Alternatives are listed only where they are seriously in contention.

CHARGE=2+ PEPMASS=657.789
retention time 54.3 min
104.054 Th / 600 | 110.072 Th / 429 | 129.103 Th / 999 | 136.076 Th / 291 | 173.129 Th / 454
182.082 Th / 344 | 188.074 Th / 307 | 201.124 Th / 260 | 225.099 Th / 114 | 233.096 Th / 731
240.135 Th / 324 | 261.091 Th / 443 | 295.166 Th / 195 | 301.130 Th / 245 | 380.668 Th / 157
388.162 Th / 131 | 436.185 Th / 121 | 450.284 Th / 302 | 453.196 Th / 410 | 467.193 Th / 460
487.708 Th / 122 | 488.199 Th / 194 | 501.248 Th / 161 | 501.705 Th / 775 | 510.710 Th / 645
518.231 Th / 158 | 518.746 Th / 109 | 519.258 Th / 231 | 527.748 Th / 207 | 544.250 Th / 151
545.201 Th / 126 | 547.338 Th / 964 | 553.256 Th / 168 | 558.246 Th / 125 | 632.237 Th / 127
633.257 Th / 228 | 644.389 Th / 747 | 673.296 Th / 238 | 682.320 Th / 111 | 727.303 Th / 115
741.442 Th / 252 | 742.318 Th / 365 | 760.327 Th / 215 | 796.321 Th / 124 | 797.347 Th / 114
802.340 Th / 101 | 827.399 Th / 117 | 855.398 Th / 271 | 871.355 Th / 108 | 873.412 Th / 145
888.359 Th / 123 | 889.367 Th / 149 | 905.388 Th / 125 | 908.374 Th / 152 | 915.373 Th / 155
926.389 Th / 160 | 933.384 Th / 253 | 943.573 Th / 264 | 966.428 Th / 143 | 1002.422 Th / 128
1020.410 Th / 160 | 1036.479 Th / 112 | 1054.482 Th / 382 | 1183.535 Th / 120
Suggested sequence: MEKEDYHSLY (0.99)
Modifications: none
Calculated mass: 1313.5598 Da
Bond coverage: 9 of 9
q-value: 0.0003
Source protein: Tyrosinase (TYR, P14679)
Position in protein: 516-525
Organism: Homo sapiens
Stretches of unproven order: none
Assignments: immonium M (104.054), immonium H (110.072), immonium Y (136.076), internal-SL-CO (173.129), y1+ (182.082), internal-SL (201.124), internal-HS (225.099), a2+ (233.096), b2+ (261.091), y2+ (295.166), internal-YH (301.130), internal-YHS (388.162), b7++ (467.193), y4-H2O+ (501.248), b8-H2O++ (501.705), b8++ (510.710), b4+ (518.231), y8-H2O++ (518.746), y4+ (519.258), y8++ (527.748), internal-EDYH (545.201), b9-H2O++ (558.246), b5+ (633.257), y5+ (682.320), b6+ (796.321), y6+ (797.347), a7+ (905.388), y7-H2O+ (908.374), b7-H2O+ (915.373), y7+ (926.389), b7+ (933.384), b8+ (1020.410), y8-H2O+ (1036.479), y8+ (1054.482), y9+ (1183.535)

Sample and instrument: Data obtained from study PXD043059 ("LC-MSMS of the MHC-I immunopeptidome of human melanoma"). Species: Homo sapiens. Sample details: extract: MHC class I immunoprecipitated peptides. The analysis was done without digesting the sample with a protease. Spectra were acquired on orbitrap.